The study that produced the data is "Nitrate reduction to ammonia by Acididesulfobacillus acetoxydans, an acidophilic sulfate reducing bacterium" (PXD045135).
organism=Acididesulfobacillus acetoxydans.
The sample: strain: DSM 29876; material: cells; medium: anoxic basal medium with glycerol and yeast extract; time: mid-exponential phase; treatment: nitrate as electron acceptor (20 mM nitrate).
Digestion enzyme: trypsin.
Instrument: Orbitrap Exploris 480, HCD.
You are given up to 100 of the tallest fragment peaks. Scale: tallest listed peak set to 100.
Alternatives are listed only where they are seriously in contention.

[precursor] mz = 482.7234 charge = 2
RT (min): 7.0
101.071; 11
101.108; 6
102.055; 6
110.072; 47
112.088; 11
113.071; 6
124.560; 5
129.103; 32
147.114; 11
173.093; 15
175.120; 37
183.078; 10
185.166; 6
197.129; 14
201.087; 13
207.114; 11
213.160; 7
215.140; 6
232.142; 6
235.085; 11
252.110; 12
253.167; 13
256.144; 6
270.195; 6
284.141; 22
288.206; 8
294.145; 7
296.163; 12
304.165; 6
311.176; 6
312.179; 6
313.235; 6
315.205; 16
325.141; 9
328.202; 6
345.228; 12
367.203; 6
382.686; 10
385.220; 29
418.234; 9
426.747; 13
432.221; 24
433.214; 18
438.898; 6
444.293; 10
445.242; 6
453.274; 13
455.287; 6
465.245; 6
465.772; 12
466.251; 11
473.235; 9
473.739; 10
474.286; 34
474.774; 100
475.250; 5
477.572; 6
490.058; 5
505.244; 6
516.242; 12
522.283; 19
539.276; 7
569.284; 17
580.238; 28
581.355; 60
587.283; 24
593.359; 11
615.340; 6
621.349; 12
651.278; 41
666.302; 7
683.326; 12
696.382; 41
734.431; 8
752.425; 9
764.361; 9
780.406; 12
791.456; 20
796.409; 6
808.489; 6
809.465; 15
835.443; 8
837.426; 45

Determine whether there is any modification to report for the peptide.
Yes. What should be reported: oxidation on M5.

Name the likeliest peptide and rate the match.
EALAM(+15.99)EER
Assignment confidence: probable
Alternatives: n/a

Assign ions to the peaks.
175.120 = y(1); 304.165 = y(2); 580.238 = y(4); 651.278 = y(5); 764.361 = y(6); 382.686 = y(6)^2; 201.087 = b(2); 516.242 = y(4)-CH4SO; 587.283 = y(5)-CH4SO; 183.078 = b(2)-H2O; 296.163 = b(3)-H2O; 367.203 = b(4)-H2O; 102.055 = a(1); 173.093 = a(2); 112.088 = imm R-NH3
Looks chimeric with: IRDHVLGR (2+), giving 232.142 = y(2); 270.195 = b(2); 345.228 = y(3); 385.220 = b(3); 444.293 = y(4); 522.283 = b(4); 581.355 = y(5); 621.349 = b(5); 696.382 = y(6); 734.431 = b(6); 791.456 = b(7)